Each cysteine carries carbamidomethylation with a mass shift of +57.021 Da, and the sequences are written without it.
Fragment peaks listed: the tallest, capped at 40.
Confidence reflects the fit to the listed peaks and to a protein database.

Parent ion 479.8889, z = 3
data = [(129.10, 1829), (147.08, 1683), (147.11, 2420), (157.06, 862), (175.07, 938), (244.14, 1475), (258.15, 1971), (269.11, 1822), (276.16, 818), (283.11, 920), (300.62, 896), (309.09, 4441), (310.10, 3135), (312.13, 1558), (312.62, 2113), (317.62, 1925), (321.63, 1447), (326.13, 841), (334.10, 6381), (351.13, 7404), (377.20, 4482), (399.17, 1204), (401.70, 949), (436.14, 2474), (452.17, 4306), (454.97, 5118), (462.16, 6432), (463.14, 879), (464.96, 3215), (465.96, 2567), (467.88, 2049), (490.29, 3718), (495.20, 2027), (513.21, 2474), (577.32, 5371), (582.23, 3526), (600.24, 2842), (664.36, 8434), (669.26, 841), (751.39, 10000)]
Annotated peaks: {"y1+ +K": 147.11, "y2+ +E": 276.16, "y3+ +T": 377.20, "y4+ +L": 490.29, "y5+ +S": 577.32, "y6+ +S": 664.36, "y7+ +S": 751.39, "b2+ +SS": 175.07, "b3+ +H": 312.13, "b4+ +S": 399.17, "b5+ +N": 513.21, "b6+ +S": 600.24, "b6++": 300.62, "y1-H2O+": 129.10, "y2-H2O+": 258.15, "b2-H2O+": 157.06, "b5-H2O+": 495.20, "b6-H2O+": 582.23, "b7-H2O+": 669.26, "a2+": 147.08}
Putative IDs:
1. SSHSNSSSSSLTEK (99%)
Modifications: none | Calculated mass: 1436.6379 Da | Share of listed intensity explained: 49% | From protein: Protein FAM76B (FAM76B, Q5HYJ3) | Location: 151-164 | Measured neutral mass: 1436.645 Da | Order not fixed by the main ion series: none

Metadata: The sample was sourced from Homo sapiens. MS/MS fragmentation: HCD.